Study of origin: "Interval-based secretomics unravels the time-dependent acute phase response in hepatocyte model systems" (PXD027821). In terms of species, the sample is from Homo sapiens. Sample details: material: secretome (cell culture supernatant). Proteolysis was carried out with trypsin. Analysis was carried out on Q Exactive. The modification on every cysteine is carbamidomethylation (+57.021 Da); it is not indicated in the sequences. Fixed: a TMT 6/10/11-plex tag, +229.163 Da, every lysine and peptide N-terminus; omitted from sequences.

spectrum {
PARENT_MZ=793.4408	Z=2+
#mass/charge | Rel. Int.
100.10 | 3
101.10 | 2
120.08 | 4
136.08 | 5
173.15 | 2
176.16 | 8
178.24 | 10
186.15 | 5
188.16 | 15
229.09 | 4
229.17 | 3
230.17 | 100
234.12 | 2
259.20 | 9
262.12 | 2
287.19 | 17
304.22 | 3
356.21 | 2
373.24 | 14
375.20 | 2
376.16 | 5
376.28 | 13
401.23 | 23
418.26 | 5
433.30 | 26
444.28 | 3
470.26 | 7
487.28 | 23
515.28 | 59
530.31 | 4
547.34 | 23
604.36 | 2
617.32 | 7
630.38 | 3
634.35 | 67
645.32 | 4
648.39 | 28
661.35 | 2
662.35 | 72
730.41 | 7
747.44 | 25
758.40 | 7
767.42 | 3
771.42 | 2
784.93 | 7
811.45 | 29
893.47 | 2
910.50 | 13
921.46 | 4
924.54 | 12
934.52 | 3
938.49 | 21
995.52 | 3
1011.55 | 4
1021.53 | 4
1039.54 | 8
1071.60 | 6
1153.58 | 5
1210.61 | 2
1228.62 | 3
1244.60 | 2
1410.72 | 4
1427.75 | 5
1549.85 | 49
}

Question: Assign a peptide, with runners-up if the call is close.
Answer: GNNFLYTNGK
Confidence in the match: confident

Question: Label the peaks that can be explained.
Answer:
- 120.08: imm F
- 136.08: imm Y
- 229.09: NN internal
- 230.17: cleaved tag
- 234.12: NF-CO internal
- 259.20: a1
- 262.12: NF internal
- 287.19: b1
- 373.24: a2
- 375.20: NFL internal
- 376.16: NNF internal
- 376.28: y1
- 401.23: b2
- 433.30: y2
- 487.28: a3
- 515.28: b3
- 530.31: y3-NH3
- 547.34: y3
- 630.38: y4-H2O
- 634.35: a4
- 645.32: b4-NH3
- 648.39: y4
- 662.35: b4
- 758.40: b5-NH3
- 784.93: prec-NH3 2+
- 811.45: y5
- 910.50: a6
- 921.46: b6-NH3
- 924.54: y6
- 938.49: b6
- 1011.55: a7
- 1021.53: b7-H2O
- 1039.54: b7
- 1071.60: y7
- 1153.58: b8
- 1210.61: b9

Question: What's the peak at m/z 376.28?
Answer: The signal at m/z 376.28 corresponds to y1, namely the last residue (K), charge 1+.

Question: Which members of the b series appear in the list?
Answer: b1, b2, b3, b4, b6, b7, b8 and b9.

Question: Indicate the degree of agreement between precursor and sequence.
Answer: Against the calculated m/z of 793.4406, the error is +0.3 ppm.

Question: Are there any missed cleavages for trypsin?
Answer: No missed cleavages.